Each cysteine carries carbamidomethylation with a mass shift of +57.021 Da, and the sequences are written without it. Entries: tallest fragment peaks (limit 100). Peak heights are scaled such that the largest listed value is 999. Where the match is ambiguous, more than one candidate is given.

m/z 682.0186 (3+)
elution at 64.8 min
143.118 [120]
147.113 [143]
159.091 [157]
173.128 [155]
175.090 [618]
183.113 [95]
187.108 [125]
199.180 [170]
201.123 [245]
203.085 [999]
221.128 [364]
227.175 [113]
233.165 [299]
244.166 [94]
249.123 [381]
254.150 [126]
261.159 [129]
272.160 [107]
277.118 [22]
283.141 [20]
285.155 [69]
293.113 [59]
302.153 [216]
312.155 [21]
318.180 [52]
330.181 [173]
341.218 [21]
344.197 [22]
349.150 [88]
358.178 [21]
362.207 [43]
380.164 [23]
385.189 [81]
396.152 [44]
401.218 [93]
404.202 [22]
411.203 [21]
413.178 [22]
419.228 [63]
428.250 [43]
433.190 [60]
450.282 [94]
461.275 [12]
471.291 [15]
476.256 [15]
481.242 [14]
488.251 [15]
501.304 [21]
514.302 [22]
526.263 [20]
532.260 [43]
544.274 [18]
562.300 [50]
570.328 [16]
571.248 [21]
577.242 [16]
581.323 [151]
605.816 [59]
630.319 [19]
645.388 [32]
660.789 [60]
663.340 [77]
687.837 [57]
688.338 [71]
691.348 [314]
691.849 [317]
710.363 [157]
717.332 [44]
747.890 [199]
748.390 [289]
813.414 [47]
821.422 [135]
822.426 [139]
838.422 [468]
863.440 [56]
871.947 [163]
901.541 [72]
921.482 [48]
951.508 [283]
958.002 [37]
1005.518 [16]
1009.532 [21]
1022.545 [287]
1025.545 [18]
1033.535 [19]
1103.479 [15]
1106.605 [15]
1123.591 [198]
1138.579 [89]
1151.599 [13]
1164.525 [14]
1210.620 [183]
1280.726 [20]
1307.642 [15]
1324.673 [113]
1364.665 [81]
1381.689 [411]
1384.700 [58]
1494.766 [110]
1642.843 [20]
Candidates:
1. MAVTFIGNSTAIQEMFKR, almost certain, 99%
Modifications: none
Chemical formula: C90H146N24O26S2
Calculated monoisotopic mass: 2043.0282 Da
Explained intensity: 75%
Bond coverage: 14 of 17
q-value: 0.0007
Stretches of unproven order: M1-A2, F16-R18
Labelled peaks: 450.282 (y3), 581.323 (y4), 710.363 (y5), 838.422 (y6), 951.508 (y7), 476.256 (y7++), 1022.545 (y8), 1123.591 (y9), 562.300 (y9++), 1210.620 (y10), 605.816 (y10++), 1324.673 (y11), 1381.689 (y12), 691.348 (y12++), 1494.766 (y13), 747.890 (y13++), 821.422 (y14++), 871.947 (y15++), 921.482 (y16++), 203.085 (b2), 302.153 (b3), 411.203 (y6-NH3++), 1005.518 (y8-NH3), 1307.642 (y11-NH3), 1364.665 (y12-NH3), 863.440 (y15-NH3++), 385.189 (b4-H2O), 532.260 (b5-H2O), 175.090 (a2), 173.128 (internal-VT-CO), 183.113 (internal-VT-H2O), 201.123 (internal-VT), 221.128 (internal-TF-CO), 233.165 (internal-FI-CO), 249.123 (internal-TF), 254.150 (internal-AVT-H2O), 261.159 (internal-FI), 272.160 (internal-AVT), 285.155 (internal-IGN), 318.180 (internal-FIG), 344.197 (internal-TFI-H2O), 362.207 (internal-TFI), 419.228 (internal-AVTF), 461.275 (internal-VTFI), 691.849 (y12++ 13C), 748.390 (y13++ 13C)

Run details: Digest: trypsin. For these measurements the instrument was Q Exactive HF.